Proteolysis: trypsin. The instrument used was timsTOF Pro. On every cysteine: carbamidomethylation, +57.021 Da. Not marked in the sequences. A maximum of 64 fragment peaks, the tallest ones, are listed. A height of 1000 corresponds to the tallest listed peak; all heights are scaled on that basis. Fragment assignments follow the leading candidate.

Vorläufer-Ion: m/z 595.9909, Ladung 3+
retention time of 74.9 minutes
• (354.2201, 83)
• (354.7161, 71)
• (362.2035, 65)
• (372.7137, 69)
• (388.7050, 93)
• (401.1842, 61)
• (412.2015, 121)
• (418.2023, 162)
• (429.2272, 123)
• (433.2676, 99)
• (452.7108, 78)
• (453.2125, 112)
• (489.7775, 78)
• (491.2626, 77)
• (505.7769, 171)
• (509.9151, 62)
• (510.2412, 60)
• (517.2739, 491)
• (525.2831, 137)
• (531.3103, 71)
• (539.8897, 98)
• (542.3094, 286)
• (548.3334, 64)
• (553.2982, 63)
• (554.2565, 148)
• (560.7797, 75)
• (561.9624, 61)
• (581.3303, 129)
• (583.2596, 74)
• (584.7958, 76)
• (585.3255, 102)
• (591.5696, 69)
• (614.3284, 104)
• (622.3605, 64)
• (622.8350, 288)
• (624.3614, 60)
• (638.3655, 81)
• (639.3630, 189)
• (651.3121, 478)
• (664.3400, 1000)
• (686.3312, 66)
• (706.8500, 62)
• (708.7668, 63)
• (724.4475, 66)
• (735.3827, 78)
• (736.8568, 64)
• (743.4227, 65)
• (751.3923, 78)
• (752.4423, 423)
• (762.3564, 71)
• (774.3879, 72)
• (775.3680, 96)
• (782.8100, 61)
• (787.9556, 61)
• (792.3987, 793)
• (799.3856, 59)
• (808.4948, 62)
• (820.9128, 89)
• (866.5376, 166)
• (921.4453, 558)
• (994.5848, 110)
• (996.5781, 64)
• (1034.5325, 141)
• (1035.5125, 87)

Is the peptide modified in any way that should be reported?
Modifications to report: none.

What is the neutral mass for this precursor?
Taking the proton mass 1.00728 off the m/z and then multiplying by 3 gives 1784.951 Da.

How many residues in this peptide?
14 residues.

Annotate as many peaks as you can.
401.18 y3-NH3, 412.20 b3-NH3, 418.20 y3, 429.23 b3, 433.27 b7^2+, 452.71 y7-NH3^2+, 517.27 y4, 525.28 b4-NH3, 542.31 b4, 553.30 b9-NH3^2+, 581.33 internal PLIEQ, 614.33 y10-NH3^2+, 622.84 y10^2+, 639.36 b5, 664.34 y5, 724.45 a6, 743.42 y12^2+, 752.44 b6, 774.39 y6-H2O, 775.37 y6-NH3, 792.40 y6, 921.45 y7, 994.58 b8, 1034.53 y8

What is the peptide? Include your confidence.
WNKIPLIEQFVQDR, probability 99%

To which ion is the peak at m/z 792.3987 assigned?
Peak at m/z 792.3987, assigned y6: the last 6 residues (QFVQDR), charge 1+.

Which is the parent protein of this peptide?
Uncharacterized protein (EDS130_LOCUS16187, A0A814IQP3, Adineta ricciae), residues 160 to 173 (not unique: other genes encoding it, 4).

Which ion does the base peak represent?
The signal at m/z 664.3400 corresponds to y5, namely the last 5 residues (FVQDR), charge 1+.